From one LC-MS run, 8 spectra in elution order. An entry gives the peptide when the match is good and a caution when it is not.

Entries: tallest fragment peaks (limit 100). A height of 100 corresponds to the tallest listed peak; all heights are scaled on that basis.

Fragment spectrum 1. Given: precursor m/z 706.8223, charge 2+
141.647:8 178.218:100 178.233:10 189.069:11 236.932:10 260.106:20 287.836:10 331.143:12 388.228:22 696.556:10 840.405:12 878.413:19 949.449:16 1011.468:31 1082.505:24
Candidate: GMAAAGNYAW[Dioxidation]VNR (fairly high, 85%)
Annotation: b2+ (189.069) | b3+ (260.106) | b4+ (331.143) | y3+ (388.228) | y6+ (840.405) | y8+ (1011.468) | y9+ (1082.505)

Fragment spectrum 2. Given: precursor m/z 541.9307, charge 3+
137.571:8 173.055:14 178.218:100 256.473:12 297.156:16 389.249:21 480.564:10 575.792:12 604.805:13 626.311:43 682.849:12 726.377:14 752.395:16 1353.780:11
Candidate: N[Deamidated]GSLTNHFSFEK[GG]K (fairly high, 90%)
Annotation: b2+ (173.055) | y2+ (389.249) | y8++ (575.792) | y9++ (626.311) | y10++ (682.849) | y11++ (726.377) | y5+ (752.395)

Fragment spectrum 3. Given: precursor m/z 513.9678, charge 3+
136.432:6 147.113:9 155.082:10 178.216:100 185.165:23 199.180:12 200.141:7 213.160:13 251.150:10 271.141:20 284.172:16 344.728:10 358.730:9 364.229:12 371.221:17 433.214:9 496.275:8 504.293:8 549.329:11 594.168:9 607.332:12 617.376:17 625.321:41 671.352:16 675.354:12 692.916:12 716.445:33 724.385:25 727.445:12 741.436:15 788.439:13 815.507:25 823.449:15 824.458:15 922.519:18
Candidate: GPVLHIVVVGFHHK selected as M+1 (fairly high, 90%)
Annotation: y1+ (147.113) | b2+ (155.082) | int. VL-CO (185.165) | int. VL (213.160) | int. LH (251.150) | y2+ (284.172) | b7++ (358.730) | b5+ (504.293) | b6+ (617.376) | y5+ (625.321) | y12++ (692.916) | b7+ (716.445) | y6+ (724.385) | y13++ (741.436) | b8+ (815.507) | y7+ (823.449) | y7+ isotope (824.458) | y8+ (922.519)

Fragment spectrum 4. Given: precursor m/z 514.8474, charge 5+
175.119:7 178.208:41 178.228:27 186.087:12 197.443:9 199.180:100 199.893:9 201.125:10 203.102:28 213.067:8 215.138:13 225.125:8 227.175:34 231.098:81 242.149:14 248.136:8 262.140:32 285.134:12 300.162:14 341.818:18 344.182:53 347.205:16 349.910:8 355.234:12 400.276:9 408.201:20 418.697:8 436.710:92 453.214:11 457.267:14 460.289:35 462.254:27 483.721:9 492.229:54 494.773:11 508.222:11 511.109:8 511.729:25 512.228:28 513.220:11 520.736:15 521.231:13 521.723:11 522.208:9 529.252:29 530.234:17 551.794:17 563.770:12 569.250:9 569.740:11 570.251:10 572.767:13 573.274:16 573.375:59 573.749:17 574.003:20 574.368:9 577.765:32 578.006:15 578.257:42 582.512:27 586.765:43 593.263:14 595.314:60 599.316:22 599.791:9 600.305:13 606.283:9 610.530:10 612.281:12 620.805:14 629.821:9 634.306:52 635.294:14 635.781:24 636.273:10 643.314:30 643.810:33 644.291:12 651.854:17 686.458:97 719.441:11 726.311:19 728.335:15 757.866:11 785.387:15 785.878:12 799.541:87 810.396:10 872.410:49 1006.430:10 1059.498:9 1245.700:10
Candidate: LIQFHFHW[Dioxidation]GSLDGQGSEHTVDK (medium, 80%)
Annotation: a2+ (199.180) | b2+ (227.175) | y2+ (262.140) | y5++ (300.162) | y3-NH3+ (344.182) | b3+ (355.234) | y7++ (408.201) | y8++ (436.710) | int. HTVD (453.214) | y4+ (462.254) | y9-NH3++ (492.229) | y10-NH3++ (520.736) | y10++ (529.252) | y11-H2O++ (577.765) | y11-NH3++ (578.257) | y11++ (586.765) | y5+ (599.316) | b9++ (599.791) | b10-H2O++ (634.306) | b10++ (643.314) | b10++ isotope (643.810) | b13++ (785.878) | y8+ (872.410)

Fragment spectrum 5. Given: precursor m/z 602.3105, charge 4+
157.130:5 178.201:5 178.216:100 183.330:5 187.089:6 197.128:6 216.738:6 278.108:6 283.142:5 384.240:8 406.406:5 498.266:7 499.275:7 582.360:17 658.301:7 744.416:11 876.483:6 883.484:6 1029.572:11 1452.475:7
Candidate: MMEN[Deamidated]GIK[GG]PVYVFDGKPPQLK (low, 60%)
Annotation: y7++ (384.240) | y5+ (582.360) | y13++ (744.416) | y9+ (1029.572)

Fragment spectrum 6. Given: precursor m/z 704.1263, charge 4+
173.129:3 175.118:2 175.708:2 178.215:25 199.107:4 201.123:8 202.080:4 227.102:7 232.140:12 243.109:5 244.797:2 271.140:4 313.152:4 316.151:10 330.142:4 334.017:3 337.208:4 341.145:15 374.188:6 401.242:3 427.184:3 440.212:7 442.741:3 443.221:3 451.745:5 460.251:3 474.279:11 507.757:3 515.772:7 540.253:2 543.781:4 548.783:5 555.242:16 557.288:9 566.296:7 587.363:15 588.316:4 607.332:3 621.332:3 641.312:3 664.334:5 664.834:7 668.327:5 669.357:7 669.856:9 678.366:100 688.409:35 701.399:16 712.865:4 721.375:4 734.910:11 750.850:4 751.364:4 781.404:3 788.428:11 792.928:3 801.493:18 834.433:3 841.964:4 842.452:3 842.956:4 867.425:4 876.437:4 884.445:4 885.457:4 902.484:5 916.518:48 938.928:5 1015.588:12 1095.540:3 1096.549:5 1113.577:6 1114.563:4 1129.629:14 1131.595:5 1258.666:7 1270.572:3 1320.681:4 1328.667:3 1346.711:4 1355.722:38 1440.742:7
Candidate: MK[GG]TILSNQTVDIPENVDITLK[GG]GR (medium, 80%)
Annotation: int. LS-CO (173.129) | y1+ (175.118) | int. PE-CO (199.107) | int. LS (201.123) | int. SN (202.080) | int. PE (227.102) | y2+ (232.140) | int. NQ (243.109) | int. TVD (316.151) | int. SNQ (330.142) | int. PEN (341.145) | b2+ (374.188) | int. PENV (440.212) | b7-H2O++ (442.741) | b7-NH3++ (443.221) | b7++ (451.745) | y3+ (474.279) | b8++ (515.772) | int. PENVD (555.242) | b9-H2O++ (557.288) | b9++ (566.296) | y4+ (587.363) | b4+ (588.316) | y10-NH3++ (621.332) | b11-H2O++ (664.334) | b11-NH3++ (664.834) | int. PENVDI (668.327) | y11-H2O++ (669.357) | y11-NH3++ (669.856) | y11++ (678.366) | y5+ (688.409) | b5+ (701.399) | b12-NH3++ (721.375) | y12++ (734.910) | b6+ (788.428) | y6+ (801.493) | y14++ (841.964) | b7-NH3+ (885.457) | b7+ (902.484) | y7+ (916.518) | y8+ (1015.588) | y19++ (1113.577) | b9-NH3+ (1114.563) | y9+ (1129.629) | b9+ (1131.595) | y10+ (1258.666) | b11-NH3+ (1328.667) | y11+ (1355.722) | b12-H2O+ (1440.742)

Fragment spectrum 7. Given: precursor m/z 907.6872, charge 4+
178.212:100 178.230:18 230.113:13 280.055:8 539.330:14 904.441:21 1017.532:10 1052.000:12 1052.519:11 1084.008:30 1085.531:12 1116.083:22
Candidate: FLK[GG]SGDAAIVDMVPGK[GG]PM[Oxidation]C[Carbamidomethyl]VESFSDYPPLGR (very low, 25%)
Annotation: y5+ (539.330) | b8+ (904.441) | b9+ (1017.532) | y18-CH4SO++ (1052.000) | y18++ (1084.008)

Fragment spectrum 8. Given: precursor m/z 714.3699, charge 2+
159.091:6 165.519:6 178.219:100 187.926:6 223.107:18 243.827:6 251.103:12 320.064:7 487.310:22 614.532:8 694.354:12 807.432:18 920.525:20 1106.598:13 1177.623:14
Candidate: SYAWLLSW[Dioxidation]LTR (fairly high, 85%)
Annotation: immonium W (159.091) | a2+ (223.107) | b2+ (251.103) | y5+ (694.354) | y6+ (807.432) | y7+ (920.525) | y8+ (1106.598) | y9+ (1177.623)

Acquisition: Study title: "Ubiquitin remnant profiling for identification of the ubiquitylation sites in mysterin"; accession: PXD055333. Origin (species): Homo sapiens. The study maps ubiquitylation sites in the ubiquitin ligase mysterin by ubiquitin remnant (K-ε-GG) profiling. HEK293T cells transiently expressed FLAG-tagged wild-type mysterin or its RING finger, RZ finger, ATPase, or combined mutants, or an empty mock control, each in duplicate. Experimental condition: strain: HEK293T; material: cells; extract: K-ε-GG ubiquitin remnant peptide enrichment. Proteolysis was carried out with trypsin. Fragmentation: HCD; instrument: Orbitrap Fusion Lumos.